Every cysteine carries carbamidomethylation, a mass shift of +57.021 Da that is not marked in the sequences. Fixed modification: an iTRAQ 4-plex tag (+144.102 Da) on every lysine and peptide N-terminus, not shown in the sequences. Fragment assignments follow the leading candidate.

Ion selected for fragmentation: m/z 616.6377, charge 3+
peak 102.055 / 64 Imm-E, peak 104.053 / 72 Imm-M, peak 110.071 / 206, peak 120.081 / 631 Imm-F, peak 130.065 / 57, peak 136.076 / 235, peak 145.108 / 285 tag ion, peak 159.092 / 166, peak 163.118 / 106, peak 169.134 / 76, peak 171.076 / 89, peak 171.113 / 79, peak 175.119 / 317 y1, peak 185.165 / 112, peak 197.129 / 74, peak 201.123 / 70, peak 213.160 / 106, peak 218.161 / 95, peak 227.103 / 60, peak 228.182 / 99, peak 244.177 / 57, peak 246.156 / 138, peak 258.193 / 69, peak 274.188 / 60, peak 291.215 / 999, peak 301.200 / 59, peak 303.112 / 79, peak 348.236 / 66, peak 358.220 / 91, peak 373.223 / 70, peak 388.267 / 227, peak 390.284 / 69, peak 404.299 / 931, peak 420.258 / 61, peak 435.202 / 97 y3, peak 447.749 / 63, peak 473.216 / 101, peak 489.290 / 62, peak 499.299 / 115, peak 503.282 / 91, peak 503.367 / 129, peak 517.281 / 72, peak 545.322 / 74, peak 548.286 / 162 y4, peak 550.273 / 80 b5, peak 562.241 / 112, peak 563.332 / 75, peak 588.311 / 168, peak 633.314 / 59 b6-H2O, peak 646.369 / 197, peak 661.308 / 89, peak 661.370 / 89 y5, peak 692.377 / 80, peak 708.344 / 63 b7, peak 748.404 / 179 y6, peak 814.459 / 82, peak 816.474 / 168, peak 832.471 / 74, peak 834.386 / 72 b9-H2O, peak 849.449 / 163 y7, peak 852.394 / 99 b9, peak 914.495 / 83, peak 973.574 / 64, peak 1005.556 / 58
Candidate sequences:
#1 SFGGGTGSGFTSLLMER	0.99
Precursor error: -5.0 ppm
Share of listed intensity explained: 27%

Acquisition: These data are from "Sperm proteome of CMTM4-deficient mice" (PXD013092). Sample species: Mus musculus. Sample conditions: material: sperm; itraq mix: Cmtm4 knockout and wild type. For digestion, trypsin was used. The spectra were recorded on Q Exactive.